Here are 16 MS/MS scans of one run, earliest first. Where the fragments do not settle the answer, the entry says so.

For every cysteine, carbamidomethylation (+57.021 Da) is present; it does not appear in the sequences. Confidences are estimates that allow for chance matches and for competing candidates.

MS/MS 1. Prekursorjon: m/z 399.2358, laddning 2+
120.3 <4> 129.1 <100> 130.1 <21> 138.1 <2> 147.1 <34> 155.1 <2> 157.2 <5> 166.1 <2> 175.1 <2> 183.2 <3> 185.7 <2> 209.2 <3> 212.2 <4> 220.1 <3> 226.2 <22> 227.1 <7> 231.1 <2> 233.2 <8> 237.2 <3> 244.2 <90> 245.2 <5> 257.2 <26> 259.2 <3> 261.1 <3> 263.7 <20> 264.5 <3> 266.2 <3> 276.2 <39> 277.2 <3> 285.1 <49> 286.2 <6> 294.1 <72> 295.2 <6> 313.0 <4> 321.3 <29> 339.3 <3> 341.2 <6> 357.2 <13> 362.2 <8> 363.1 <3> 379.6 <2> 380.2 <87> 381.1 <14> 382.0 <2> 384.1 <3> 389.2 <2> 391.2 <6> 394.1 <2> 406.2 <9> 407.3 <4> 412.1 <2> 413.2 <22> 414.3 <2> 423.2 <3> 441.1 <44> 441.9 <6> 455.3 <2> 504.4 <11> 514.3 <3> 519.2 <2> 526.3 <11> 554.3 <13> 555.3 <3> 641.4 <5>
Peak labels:
147.1 y1
244.2 y2
357.2 y3
504.4 y4
641.4 y5
321.3 y5 2+
157.2 b2
294.1 b3
441.1 b4
554.3 b5
226.2 y2-H2O
276.2 b3-H2O
423.2 b4-H2O
129.1 a2
266.2 a3
413.2 a4
526.3 a5
555.3 b5 isotope
Top hit: GVHFLPK
Estimated confidence: 98%
Modifications: none
Backbone bonds with an ion: 5 of 6
Protein's organism: Homo sapiens
Observed mass: 796.457 Da
Cleavage: one end was not made by the enzyme

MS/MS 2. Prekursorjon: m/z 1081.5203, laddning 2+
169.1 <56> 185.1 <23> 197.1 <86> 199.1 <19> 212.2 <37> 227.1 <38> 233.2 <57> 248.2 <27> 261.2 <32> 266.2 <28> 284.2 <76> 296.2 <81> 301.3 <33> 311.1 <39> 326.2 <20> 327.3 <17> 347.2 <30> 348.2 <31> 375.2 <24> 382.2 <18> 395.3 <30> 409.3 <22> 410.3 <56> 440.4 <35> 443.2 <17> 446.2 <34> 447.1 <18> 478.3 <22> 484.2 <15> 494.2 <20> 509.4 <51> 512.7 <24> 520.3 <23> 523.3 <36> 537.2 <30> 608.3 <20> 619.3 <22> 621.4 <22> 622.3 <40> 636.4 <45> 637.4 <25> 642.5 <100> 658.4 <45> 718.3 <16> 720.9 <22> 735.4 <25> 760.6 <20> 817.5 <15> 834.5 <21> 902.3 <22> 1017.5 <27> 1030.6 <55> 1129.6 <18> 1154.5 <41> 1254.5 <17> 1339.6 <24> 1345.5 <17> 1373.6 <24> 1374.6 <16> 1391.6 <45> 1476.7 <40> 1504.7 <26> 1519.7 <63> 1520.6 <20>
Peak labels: none made
Top hit: unidentified
Observed mass: 2161.026 Da

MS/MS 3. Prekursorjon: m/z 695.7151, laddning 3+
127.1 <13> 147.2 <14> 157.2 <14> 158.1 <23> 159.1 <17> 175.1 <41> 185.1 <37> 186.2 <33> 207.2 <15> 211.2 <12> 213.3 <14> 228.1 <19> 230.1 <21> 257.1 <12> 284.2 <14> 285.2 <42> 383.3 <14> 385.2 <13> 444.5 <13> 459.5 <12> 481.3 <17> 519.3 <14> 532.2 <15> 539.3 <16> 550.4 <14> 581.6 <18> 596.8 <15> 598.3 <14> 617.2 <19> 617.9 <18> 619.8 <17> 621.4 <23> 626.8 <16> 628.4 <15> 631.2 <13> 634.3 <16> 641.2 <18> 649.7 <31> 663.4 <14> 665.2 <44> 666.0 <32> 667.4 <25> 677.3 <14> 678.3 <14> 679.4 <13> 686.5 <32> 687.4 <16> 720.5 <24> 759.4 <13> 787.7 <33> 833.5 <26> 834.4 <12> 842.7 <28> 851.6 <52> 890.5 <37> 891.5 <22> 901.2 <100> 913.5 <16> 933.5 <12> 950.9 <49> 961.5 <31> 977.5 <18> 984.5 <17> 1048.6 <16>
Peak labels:
175.1 y1
385.2 y3
621.4 y5
720.5 y6
890.5 y8
759.4 y13 2+
787.7 y14 2+
851.6 y15 2+
901.2 y16 2+
950.9 y17 2+
634.3 y17 3+
285.2 b3
961.5 b9
481.3 b9 2+
598.3 b11 2+
157.2 y1-H2O
158.1 a2 or y1-NH3
626.8 b12 2+ or y11 2+
833.5 y7 or b8
891.5 y8 isotope
Top hit: NAVVQGLEQPHGLVVHPLR with a sodium ion in place of a proton (+21.982 Da) (unlocalised)
Estimated confidence: 90%
Protein's organism: Homo sapiens
Observed mass: 2084.123 Da

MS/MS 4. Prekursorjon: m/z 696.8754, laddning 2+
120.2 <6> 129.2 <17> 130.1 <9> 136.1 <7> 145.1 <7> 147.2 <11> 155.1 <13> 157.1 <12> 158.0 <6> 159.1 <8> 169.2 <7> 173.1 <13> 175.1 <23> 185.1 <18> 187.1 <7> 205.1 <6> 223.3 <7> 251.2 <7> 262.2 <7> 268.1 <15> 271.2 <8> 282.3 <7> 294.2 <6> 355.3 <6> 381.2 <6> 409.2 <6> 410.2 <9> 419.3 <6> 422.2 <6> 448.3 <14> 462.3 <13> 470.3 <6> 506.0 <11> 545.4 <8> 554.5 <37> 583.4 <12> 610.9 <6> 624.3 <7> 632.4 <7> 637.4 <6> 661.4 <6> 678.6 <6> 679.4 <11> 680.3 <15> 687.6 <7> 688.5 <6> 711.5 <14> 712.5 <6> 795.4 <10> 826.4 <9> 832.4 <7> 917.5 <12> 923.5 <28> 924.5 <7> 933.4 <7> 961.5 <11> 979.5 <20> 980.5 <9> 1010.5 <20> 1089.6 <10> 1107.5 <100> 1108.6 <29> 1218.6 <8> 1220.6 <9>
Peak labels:
147.2 y1
294.2 y2
448.3 y4
826.4 y7
923.5 y8
462.3 y8 2+
1010.5 y9
506.0 y9 2+
1107.5 y10
554.5 y10 2+
1220.6 y11
610.9 y11 2+
661.4 y12 2+
173.1 b2
470.3 b5
832.4 b8
129.2 y1-H2O
1089.6 y10-H2O
155.1 b2-H2O
268.1 b3-H2O
145.1 a2
355.3 a4
917.5 a9
1218.6 a12
120.2 immonium F
924.5 y8 isotope
1108.6 y10 isotope
Top hit: ATLPSPDKLPGFK with a sodium ion in place of a proton (+21.982 Da) (unlocalised)
Estimated confidence: 90%
Protein's organism: Homo sapiens
Observed mass: 1391.736 Da

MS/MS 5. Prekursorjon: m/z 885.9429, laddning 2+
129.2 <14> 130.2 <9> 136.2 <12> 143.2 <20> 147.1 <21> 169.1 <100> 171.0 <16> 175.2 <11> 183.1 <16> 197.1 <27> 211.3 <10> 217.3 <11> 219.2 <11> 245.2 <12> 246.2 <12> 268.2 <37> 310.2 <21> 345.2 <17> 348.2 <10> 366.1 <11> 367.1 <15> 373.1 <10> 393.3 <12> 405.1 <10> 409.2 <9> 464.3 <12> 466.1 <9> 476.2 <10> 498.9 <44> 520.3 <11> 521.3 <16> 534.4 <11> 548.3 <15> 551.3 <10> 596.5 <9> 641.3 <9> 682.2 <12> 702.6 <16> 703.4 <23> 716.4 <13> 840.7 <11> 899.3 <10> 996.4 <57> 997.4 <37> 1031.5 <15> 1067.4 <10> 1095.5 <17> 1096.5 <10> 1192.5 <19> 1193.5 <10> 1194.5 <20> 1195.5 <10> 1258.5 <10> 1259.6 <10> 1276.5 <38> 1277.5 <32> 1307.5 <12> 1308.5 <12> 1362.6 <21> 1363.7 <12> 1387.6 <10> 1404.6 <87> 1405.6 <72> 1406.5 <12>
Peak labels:
147.1 y1
310.2 y2
409.2 y3
1031.5 y8
1194.5 y9
1307.5 y10
1404.6 y11
171.0 b2
268.2 b3
367.1 b4
464.3 b5
1362.6 b12
899.3 y7-H2O
1387.6 y11-NH3
143.2 a2
136.2 immonium Y
1195.5 y9 isotope
1308.5 y10 isotope
1363.7 b12 isotope
1405.6 y11 isotope
Top hit: VAPVPLYNSFHDVYK with a sodium ion in place of a proton (+21.982 Da) (unlocalised)
Estimated confidence: 90%
Protein's organism: Homo sapiens
Observed mass: 1769.871 Da

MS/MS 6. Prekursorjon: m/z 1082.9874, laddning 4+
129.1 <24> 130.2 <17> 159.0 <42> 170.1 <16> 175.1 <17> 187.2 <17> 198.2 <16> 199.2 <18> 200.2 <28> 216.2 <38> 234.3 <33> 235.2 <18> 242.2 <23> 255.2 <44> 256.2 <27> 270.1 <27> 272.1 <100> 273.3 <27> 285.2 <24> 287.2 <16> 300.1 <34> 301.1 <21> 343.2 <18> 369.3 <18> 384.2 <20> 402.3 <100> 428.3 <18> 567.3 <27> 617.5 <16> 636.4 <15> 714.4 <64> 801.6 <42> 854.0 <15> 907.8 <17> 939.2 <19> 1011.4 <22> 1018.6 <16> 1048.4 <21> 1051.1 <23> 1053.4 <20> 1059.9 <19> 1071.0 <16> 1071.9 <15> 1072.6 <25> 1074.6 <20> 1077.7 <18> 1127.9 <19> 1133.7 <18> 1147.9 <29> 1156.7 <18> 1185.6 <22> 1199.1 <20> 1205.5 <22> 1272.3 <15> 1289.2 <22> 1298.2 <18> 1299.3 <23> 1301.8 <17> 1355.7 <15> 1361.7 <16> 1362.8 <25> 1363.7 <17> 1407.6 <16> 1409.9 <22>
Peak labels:
234.3 y2
402.3 y4
617.5 y7
714.4 y8
801.6 y9
1048.4 y11
1185.6 y12
1298.2 y23 2+
300.1 b2
428.3 b3
129.1 y1-H2O
287.2 y3-H2O
1289.2 y23-H2O 2+
1133.7 b20-H2O 2+
272.1 a2
1147.9 y21 2+ or b29 3+
1205.5 y33 3+ or b31 3+
159.0 immonium W
Top hit: WLQSSIFSGGLQTSQIHYSYNEEKDEDHCSSPGGTPASK via the M+1 peak
Estimated confidence: 65%
Alternatives: WLQSSIFSGGLQ[+0.9840]TSQIHYSYNEEKDEDHCSSPGGTPASK (prob. 10%); WLQSSIFSGGLQTSQ[+0.9840]IHYSYNEEKDEDHCSSPGGTPASK (prob. 5%); WLQSSIFSGGLQTSQIHYSYN[+0.9840]EEKDEDHCSSPGGTPASK (prob. 5%)
A deamidated peptide is hard to tell from a heavier isotope of the unmodified one.
Observed mass: 4327.920 Da (M+1 peak)

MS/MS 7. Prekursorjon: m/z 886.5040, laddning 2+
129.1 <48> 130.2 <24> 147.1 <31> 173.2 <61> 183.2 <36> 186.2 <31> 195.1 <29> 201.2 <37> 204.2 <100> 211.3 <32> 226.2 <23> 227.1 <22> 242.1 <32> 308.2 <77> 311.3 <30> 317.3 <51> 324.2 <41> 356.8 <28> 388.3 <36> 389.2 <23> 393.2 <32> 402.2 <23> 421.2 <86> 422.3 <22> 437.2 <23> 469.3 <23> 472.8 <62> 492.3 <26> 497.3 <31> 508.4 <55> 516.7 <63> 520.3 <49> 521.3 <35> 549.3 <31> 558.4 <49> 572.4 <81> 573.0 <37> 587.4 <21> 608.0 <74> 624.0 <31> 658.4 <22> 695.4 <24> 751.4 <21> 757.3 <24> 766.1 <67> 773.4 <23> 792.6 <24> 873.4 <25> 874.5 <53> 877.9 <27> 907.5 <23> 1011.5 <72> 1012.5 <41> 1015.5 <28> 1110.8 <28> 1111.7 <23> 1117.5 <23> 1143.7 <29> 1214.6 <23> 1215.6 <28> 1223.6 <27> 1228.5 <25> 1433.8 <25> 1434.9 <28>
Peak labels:
147.1 y1
204.2 y2
317.3 y3
388.3 y4
587.4 y6
658.4 y7
773.4 y8
874.5 y9
1011.5 y10
1110.8 y11
1223.6 y12
1433.8 y14
766.1 y15 2+
129.1 b2
242.1 b3
549.3 b6
186.2 y2-H2O
311.3 a4
1012.5 y10 isotope
1111.7 y11 isotope
Top hit: AGLPPILVHTDAAQALGK
Estimated confidence: 99%
Modifications: none
Backbone bonds with an ion: 14 of 17
Protein's organism: Homo sapiens
Observed mass: 1770.993 Da
Cleavage: one end was not made by the enzyme

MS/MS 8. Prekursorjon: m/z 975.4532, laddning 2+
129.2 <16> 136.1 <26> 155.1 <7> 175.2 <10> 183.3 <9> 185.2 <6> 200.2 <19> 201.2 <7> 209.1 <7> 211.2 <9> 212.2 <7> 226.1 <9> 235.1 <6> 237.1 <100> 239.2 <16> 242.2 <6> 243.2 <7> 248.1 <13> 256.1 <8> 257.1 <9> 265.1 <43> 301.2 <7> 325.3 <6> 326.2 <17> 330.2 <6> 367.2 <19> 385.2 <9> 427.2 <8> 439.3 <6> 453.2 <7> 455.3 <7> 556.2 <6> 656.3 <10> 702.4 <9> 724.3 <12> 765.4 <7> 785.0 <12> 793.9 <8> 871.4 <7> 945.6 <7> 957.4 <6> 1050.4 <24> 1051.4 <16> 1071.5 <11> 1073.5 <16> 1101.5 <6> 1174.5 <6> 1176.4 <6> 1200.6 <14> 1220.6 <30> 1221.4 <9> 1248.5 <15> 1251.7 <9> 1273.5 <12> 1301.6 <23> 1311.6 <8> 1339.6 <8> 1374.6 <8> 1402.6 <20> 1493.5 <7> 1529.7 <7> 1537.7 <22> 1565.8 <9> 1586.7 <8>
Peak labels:
248.1 y2
385.2 y3
702.4 y6
1200.6 y10
1301.6 y11
1529.7 y13
765.4 y13 2+
1586.7 y14
793.9 y14 2+
265.1 b2
1101.5 b10
1248.5 b11
1402.6 b13
1565.8 b14
129.2 y1-H2O
367.2 y3-H2O
945.6 y8-NH3
785.0 y14-H2O 2+
237.1 a2
1220.6 a11
1374.6 a13
1537.7 a14
136.1 immonium Y
Top hit: TYVGPMTESLFPGYHTK with a sodium ion in place of a proton (+21.982 Da) (unlocalised)
Estimated confidence: 90%
Protein's organism: Homo sapiens
Observed mass: 1948.892 Da

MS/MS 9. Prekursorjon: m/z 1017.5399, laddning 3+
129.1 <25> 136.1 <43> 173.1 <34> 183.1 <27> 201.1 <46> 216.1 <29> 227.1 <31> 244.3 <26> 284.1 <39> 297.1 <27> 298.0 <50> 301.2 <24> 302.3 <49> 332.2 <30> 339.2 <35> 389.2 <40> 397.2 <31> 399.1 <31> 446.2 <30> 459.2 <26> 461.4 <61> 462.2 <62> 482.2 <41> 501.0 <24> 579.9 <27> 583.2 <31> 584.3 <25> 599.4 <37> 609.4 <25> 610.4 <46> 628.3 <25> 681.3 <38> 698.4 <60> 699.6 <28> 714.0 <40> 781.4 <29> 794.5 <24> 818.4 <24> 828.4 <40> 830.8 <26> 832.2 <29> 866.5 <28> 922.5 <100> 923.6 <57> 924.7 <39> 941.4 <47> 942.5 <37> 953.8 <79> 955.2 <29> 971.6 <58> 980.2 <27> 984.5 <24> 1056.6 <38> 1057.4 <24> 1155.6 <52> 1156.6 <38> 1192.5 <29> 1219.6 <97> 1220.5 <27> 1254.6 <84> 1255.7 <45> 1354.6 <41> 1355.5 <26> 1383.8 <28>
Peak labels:
399.1 y3
599.4 y5
698.4 y6
941.4 y8
1056.6 y9
1155.6 y10
1254.6 y11
628.3 y11 2+
216.1 b2
681.3 b6
794.5 b7
922.5 b8
462.2 b8 2+
1219.6 b11
610.4 b11 2+
301.2 a3
136.1 immonium Y
699.6 y6 isotope
923.6 b8 isotope
1057.4 y9 isotope
1156.6 y10 isotope
1220.5 b11 isotope
1255.7 y11 isotope
Top hit: SQLVRPLQPAEYLNSVVVDQDVSLHSR via the M+1 peak
Estimated confidence: 98%
Modifications: none
Backbone bonds with an ion: 12 of 26
Protein's organism: Homo sapiens
Observed mass: 3049.598 Da (M+1 peak)

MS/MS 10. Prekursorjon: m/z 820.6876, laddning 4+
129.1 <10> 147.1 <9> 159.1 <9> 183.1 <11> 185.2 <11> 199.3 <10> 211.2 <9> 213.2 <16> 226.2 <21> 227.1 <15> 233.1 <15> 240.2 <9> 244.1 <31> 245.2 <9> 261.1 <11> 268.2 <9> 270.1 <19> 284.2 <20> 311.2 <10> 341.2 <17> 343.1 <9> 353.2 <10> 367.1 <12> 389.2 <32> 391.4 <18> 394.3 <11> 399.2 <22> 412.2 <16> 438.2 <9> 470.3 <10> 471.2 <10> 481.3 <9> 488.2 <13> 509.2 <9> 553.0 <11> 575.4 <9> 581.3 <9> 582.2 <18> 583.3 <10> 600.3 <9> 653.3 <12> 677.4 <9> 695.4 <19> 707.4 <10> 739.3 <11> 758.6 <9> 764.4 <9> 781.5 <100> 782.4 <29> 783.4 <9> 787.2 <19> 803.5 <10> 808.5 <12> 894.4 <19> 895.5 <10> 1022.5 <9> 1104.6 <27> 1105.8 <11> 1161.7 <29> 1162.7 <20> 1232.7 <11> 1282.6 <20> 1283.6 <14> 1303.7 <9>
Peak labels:
147.1 y1
781.5 y7
391.4 y7 2+
894.4 y8
1104.6 y10
553.0 y10 2+
1161.7 y11
581.3 y11 2+
1232.7 y12
1303.7 y13
758.6 y15 2+
787.2 y16 2+
1022.5 y33 3+
343.1 b4
600.3 b7
129.1 y1-H2O
764.4 y7-NH3
438.2 b5-H2O
582.2 b7-H2O
695.4 b8-H2O
808.5 b9-H2O
782.4 y7 isotope
895.5 y8 isotope
1105.8 y10 isotope
1162.7 y11 isotope
Top hit: LTAGLGSLIPEGDAGPDAAGPDAAGPLLPGRPQVK via the M+1 peak
Estimated confidence: 40%
Observed mass: 3278.721 Da (M+1 peak)

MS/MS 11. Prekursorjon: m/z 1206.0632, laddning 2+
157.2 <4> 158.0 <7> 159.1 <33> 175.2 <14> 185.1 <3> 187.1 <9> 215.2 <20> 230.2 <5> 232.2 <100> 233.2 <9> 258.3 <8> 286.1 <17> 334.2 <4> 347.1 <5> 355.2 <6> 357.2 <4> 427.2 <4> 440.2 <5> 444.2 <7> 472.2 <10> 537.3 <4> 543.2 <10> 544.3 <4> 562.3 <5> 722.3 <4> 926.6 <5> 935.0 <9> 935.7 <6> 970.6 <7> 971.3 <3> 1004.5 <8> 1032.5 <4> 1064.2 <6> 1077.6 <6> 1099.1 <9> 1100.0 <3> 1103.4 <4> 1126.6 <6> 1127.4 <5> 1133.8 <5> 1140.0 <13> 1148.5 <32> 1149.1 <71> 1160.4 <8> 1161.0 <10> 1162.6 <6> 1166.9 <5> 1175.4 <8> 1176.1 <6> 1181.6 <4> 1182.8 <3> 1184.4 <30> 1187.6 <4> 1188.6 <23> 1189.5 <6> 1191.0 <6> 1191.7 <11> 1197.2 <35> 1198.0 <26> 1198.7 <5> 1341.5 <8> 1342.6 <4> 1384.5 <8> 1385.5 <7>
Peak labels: none made
Top hit: unknown
Observed mass: 2410.112 Da

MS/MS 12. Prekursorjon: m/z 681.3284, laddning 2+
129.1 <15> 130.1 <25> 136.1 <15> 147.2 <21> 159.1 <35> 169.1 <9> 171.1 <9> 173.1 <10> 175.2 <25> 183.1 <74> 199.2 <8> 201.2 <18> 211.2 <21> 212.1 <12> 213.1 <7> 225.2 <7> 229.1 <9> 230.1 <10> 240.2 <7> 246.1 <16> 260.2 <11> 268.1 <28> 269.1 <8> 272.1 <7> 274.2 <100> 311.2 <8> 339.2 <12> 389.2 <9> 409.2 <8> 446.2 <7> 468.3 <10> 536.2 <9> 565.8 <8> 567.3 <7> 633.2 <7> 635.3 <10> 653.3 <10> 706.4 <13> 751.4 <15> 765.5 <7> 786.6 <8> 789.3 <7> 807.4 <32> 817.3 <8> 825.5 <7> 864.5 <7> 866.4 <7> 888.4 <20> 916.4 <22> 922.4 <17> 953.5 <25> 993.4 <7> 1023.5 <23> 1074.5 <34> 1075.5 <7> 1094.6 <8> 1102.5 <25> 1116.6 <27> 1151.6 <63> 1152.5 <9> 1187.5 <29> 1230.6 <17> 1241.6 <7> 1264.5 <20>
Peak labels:
147.2 y1
260.2 y2
446.2 y3
866.4 y7
953.5 y8
1116.6 y9
1230.6 y10
246.1 b2
409.2 b3
633.2 b5
817.3 b7
916.4 b8
1102.5 b9
129.1 y1-H2O
130.1 y1-NH3
229.1 b2-NH3
789.3 a7
888.4 a8
1074.5 a9
468.3 a4 or y8-H2O 2+
136.1 immonium Y
159.1 immonium W
Top hit: MNYSDAIVWLK, carrying a sodium ion in place of a proton (+21.982 Da) at an undetermined site
Estimated confidence: 90%
Protein's organism: Homo sapiens
Observed mass: 1360.642 Da

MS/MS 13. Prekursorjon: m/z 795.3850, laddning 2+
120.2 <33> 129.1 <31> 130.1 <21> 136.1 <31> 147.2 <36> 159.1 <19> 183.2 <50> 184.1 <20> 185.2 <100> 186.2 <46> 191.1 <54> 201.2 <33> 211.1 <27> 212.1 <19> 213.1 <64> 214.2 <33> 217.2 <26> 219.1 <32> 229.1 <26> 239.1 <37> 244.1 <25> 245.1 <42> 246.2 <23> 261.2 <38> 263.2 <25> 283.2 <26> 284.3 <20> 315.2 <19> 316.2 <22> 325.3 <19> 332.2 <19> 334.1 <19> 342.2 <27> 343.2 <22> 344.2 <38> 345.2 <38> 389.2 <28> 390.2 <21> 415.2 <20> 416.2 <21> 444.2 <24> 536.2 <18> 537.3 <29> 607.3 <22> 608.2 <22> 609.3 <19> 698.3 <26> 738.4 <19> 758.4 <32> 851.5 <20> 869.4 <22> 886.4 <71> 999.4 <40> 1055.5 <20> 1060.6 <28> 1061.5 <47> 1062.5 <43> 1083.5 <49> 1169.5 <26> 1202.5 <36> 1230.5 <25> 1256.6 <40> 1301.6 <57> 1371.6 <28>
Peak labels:
147.2 y1
261.2 y2
886.4 y7
999.4 y8
1169.5 y10
1256.6 y11
1371.6 y12
219.1 b2
334.1 b3
1083.5 b10
1230.5 b11
129.1 y1-H2O
244.1 y2-NH3
342.2 y3-H2O
869.4 y7-NH3
201.2 b2-H2O
316.2 b3-H2O
191.1 a2
120.2 immonium F
Top hit: AFDSGIIPMEFVNK with a sodium ion in place of a proton (+21.982 Da) (unlocalised)
Estimated confidence: 90%
Protein's organism: Homo sapiens
Observed mass: 1588.755 Da

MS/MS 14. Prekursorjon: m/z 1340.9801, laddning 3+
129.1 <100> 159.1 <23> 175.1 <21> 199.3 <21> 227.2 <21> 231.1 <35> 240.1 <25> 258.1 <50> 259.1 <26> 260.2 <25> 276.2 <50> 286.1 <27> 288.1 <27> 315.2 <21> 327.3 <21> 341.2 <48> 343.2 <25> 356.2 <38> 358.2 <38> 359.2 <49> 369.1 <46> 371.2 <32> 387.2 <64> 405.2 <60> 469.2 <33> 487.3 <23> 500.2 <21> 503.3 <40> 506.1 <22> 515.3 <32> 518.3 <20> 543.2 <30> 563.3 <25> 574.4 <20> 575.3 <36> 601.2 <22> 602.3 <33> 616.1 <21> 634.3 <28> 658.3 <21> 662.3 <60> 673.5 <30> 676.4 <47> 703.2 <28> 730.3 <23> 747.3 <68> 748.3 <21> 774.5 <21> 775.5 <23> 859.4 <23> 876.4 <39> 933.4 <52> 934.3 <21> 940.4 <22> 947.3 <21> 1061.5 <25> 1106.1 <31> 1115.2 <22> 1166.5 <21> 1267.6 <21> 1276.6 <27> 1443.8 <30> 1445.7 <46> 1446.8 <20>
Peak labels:
260.2 y2
518.3 y4
575.3 y5
288.1 y5 2+
676.4 y6
747.3 y7
933.4 y8
1061.5 y9
1445.7 y12
940.4 y15 2+
1115.2 y18 2+
276.2 b2
405.2 b3
563.3 b5
662.3 b6
775.5 b7
876.4 b8
487.3 b9 2+
129.1 y1-H2O
500.2 y4-H2O
658.3 y6-H2O
387.2 b3-H2O
634.3 a6
730.3 y7-NH3 or b13-H2O 2+
859.4 b23 3+ or b8-NH3
159.1 immonium W
748.3 y7 isotope
934.3 y8 isotope
1446.8 y12 isotope
Top hit: FKETGVITPEEFVAAGDHLVHHCPTWQWATGEELK via the M+1 peak
Estimated confidence: 99%
Modifications: only the fixed ones
Backbone bonds with an ion: 17 of 34
Protein's organism: Homo sapiens
Observed mass: 4019.918 Da (M+1 peak)

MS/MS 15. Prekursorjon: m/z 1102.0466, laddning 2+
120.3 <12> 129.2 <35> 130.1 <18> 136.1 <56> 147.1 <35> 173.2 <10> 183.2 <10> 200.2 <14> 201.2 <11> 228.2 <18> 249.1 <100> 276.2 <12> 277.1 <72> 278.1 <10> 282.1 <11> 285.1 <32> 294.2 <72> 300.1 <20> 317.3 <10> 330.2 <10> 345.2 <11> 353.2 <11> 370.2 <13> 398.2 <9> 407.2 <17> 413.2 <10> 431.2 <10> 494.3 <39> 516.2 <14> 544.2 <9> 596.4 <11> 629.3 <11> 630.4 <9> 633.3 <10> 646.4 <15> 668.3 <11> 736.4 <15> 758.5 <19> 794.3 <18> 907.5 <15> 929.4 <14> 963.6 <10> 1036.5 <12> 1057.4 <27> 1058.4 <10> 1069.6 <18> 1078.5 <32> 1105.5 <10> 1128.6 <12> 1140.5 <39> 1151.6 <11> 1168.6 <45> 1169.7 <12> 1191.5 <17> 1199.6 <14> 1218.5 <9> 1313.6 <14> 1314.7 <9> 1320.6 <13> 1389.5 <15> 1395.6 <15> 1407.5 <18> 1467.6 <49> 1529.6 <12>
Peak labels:
147.1 y1
294.2 y2
407.2 y3
494.3 y4
736.4 y6
1057.4 y9
1128.6 y10
1199.6 y11
1313.6 y12
1529.6 y14
907.5 y17 2+
277.1 b2
1467.6 b14
129.2 y1-H2O
276.2 y2-H2O
544.2 b5-NH3
249.1 a2
646.4 a6
136.1 immonium Y
1058.4 y9 isotope
1314.7 y12 isotope
Top hit: LYIGNLSENAAPSDLESIFK + a sodium ion in place of a proton (+21.982 Da) (site open)
Estimated confidence: 90%
Protein's organism: Homo sapiens
Observed mass: 2202.079 Da

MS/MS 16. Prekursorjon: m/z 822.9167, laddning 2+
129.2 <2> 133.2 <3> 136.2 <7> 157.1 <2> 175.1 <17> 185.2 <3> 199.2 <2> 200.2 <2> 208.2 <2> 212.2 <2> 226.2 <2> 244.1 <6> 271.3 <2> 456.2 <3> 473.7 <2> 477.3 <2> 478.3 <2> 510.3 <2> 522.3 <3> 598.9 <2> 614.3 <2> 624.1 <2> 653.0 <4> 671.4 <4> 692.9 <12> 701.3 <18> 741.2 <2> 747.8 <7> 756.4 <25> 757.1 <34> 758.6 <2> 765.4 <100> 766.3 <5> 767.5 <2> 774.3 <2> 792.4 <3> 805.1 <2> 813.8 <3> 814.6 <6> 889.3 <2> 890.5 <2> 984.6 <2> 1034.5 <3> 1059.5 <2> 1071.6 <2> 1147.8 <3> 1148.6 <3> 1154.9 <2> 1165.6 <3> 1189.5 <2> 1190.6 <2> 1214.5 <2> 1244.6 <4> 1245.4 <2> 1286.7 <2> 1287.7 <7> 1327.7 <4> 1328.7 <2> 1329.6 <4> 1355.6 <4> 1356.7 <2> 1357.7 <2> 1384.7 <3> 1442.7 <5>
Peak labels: none made
Top hit: no confident match
Observed mass: 1643.819 Da

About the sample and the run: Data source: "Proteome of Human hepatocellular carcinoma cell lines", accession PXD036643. Origin (species): Homo sapiens. Experimental condition: run type: fraction series; strain: HCCLM3; material: cultured cells; health: hepatocellular carcinoma; medium: DMEM with 10% fetal bovine serum; extract: whole-cell lysate tryptic peptides, high-pH reversed-phase fractionated; fraction: 6. Digestion of the proteins employed trypsin. Run on Q Exactive HF, fragmented with HCD. MS2 resolution: low (0.5 m/z tolerance).